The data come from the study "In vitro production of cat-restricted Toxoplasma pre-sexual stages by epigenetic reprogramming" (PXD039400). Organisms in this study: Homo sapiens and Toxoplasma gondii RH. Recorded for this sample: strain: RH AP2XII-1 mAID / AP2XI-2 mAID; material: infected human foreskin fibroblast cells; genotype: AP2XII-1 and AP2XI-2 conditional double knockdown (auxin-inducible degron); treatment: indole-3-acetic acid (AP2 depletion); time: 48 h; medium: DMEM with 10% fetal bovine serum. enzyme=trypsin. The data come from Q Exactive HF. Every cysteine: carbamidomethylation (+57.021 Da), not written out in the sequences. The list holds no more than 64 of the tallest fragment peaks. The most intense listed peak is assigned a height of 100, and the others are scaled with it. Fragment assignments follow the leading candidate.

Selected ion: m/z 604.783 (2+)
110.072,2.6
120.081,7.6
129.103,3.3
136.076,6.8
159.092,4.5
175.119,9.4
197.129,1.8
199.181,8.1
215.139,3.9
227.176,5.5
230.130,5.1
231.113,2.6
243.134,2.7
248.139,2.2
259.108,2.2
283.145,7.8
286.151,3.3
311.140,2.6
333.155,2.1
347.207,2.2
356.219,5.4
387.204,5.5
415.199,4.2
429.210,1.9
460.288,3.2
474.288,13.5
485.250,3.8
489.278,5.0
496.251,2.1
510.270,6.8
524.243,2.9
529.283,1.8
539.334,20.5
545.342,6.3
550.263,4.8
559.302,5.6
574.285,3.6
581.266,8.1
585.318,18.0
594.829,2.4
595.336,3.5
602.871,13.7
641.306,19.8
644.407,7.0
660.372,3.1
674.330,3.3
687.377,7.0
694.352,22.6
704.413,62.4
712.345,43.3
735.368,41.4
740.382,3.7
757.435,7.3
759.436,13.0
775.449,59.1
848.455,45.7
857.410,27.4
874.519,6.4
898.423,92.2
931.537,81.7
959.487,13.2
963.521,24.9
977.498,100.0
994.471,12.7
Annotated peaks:
- imm. F, 120.08
- imm. Y, 136.08
- imm. W, 159.09
- y(1)+, 175.12
- a(2)+, 283.15
- b(2)+, 311.14
- y(3)+, 347.21
- y(4)+, 510.27
- y(5)+, 641.31
- y(6)+, 712.35
- y(7)+, 898.42
Proposed peptide: FYWAMYATR [very strong, 99%]
PTMs: none
Formula: C59H77N13O13S
Intensity explained: 22%
Observed mass: 1207.551 Da
Probably co-isolated: QFGVAPFTIAR/2 at m/z 603.84, with b(3)+ 333.16, y(4)+ 460.29, y(6)+ 704.41, y(7)+ 775.45, y(8)+ 874.52, y(9)+ 931.54